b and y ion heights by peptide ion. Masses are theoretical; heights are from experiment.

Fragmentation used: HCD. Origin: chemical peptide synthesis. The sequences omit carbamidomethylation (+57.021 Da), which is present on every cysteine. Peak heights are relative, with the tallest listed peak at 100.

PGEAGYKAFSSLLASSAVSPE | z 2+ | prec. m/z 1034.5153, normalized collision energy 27
1) (148.060 6.0%) [y1]
2) (245.113 100.0%) [y2]
3) (284.124 4.0%) [b3]
4) (332.145 53.0%) [y3]
5) (355.161 5.0%) [b4]
6) (575.246 8.0%) [b6]
7) (589.283 3.0%) [y6]
8) (604.801 4.0%) [b12(2+)]
9) (661.343 9.0%) [b13(2+)]
10) (696.862 11.0%) [b14(2+)]
11) (703.341 5.0%) [b7]
12) (740.378 8.0%) [b15(2+)]
13) (774.378 6.0%) [b8]
14) (783.894 6.0%) [b16(2+)]
15) (819.412 15.0%) [b17(2+)]
16) (860.436 6.0%) [y9]
17) (868.946 12.0%) [b18(2+)]
18) (912.462 27.0%) [b19(2+)]
19) (921.446 6.0%) [b9]
20) (960.989 8.0%) [b20(2+)]
21) (1008.479 6.0%) [b10]
22) (1208.595 5.0%) [b12]
23) (1321.679 10.0%) [b13]
24) (1392.716 9.0%) [b14]
25) (1566.780 5.0%) [b16]
26) (1637.817 5.0%) [b17]
27) (1736.885 11.0%) [b18]
28) (1823.917 11.0%) [b19]

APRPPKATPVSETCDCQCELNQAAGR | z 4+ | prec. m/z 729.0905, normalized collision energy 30
1) (175.119 6.0%) [y1]
2) (232.140 36.0%) [y2]
3) (303.178 35.0%) [y3]
4) (308.662 3.0%) [y6(2+)]
5) (325.198 13.0%) [b3]
6) (365.204 1.0%) [y7(2+)]
7) (374.215 44.0%) [y4]
8) (410.245 12.0%) [b8(2+)]
9) (444.914 5.0%) [b13(3+)]
10) (458.772 1.0%) [b9(2+)]
11) (502.273 31.0%) [y5]
12) (508.306 20.0%) [b10(2+)]
13) (509.740 7.0%) [y9(2+)]
14) (536.600 11.0%) [b15(3+)]
15) (551.822 6.0%) [b11(2+)]
16) (589.943 4.0%) [b16(3+)]
17) (616.316 100.0%) [y6]
18) (632.629 4.0%) [b17(3+)]
19) (647.399 4.0%) [b6]
20) (666.867 36.0%) [b13(2+)]
21) (685.973 11.0%) [b18(3+)]
22) (718.436 1.0%) [b7]
23) (729.400 85.0%) [y7]
24) (746.882 31.0%) [b14(2+)]
25) (804.396 86.0%) [b15(2+)]
26) (819.484 10.0%) [b8]
27) (847.382 6.0%) [b22(3+)]
28) (858.443 47.0%) [y8]
29) (871.061 3.0%) [b23(3+)]
30) (884.411 35.0%) [b16(2+)]
31) (948.441 41.0%) [b17(2+)]
32) (1015.605 4.0%) [b10]
33) (1018.473 47.0%) [y9]
34) (1028.456 9.0%) [b18(2+)]
35) (1092.977 20.0%) [b19(2+)]
36) (1146.532 8.0%) [y10]
37) (1149.519 6.0%) [b20(2+)]
38) (1206.541 2.0%) [b21(2+)]
39) (1231.679 1.0%) [b12]

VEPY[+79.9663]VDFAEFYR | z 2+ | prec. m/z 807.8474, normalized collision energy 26
1) (229.118 3.0%) [b2]
2) (485.251 1.0%) [y3]
3) (614.293 1.0%) [y4]
4) (685.330 1.0%) [y5]
5) (693.792 100.0%) [y10(2+)]
6) (832.399 1.0%) [y6]
7) (947.426 2.0%) [y7]
8) (1046.494 2.0%) [y8]
9) (1386.577 5.0%) [y10]

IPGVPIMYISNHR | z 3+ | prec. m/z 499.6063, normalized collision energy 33
1) (175.119 16.0%) [y1]
2) (211.144 41.0%) [b2]
3) (213.614 1.0%) [y3(2+)]
4) (257.130 7.0%) [y4(2+)]
5) (268.166 7.0%) [b3]
6) (312.178 7.0%) [y2]
7) (313.672 11.0%) [y5(2+)]
8) (367.234 14.0%) [b4]
9) (395.204 10.0%) [y6(2+)]
10) (426.221 14.0%) [y3]
11) (460.724 13.0%) [y7(2+)]
12) (464.287 30.0%) [b5]
13) (513.253 100.0%) [y4]
14) (517.266 6.0%) [y8(2+)]
15) (565.792 82.0%) [y9(2+)]
16) (577.371 13.0%) [b6]
17) (615.327 4.0%) [y10(2+)]
18) (626.337 55.0%) [y5]
19) (643.837 7.0%) [y11(2+)]
20) (692.364 10.0%) [y12(2+)]
21) (708.411 8.0%) [b7]
22) (789.400 52.0%) [y6]
23) (871.475 4.0%) [b8]
24) (920.441 39.0%) [y7]
25) (1033.525 6.0%) [y8]
26) (1130.578 25.0%) [y9]

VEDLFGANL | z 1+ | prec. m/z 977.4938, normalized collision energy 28
1) (229.118 30.0%) [b2]
2) (246.145 19.0%) [y2]
3) (317.182 5.0%) [y3]
4) (344.145 100.0%) [b3]
5) (374.203 9.0%) [y4]
6) (457.229 58.0%) [b4]
7) (521.272 51.0%) [y5]
8) (604.298 41.0%) [b5]
9) (634.356 8.0%) [y6]
10) (661.319 19.0%) [b6]
11) (732.356 51.0%) [b7]
12) (749.383 2.0%) [y7]
13) (846.399 15.0%) [b8]

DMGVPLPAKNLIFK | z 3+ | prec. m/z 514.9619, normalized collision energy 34
1) (147.113 11.0%) [y1]
2) (247.075 26.0%) [b2]
3) (294.181 15.0%) [y2]
4) (304.096 38.0%) [b3]
5) (403.165 3.0%) [b4]
6) (407.265 2.0%) [y3]
7) (465.792 100.0%) [y8(2+)]
8) (520.349 2.0%) [y4]
9) (522.334 8.0%) [y9(2+)]
10) (570.861 52.0%) [y10(2+)]
11) (620.395 4.0%) [y11(2+)]
12) (634.392 3.0%) [y5]
13) (648.906 19.0%) [y12(2+)]
14) (762.487 4.0%) [y6]
15) (833.524 4.0%) [y7]
16) (930.577 46.0%) [y8]
17) (1043.661 2.0%) [y9]
18) (1140.714 4.0%) [y10]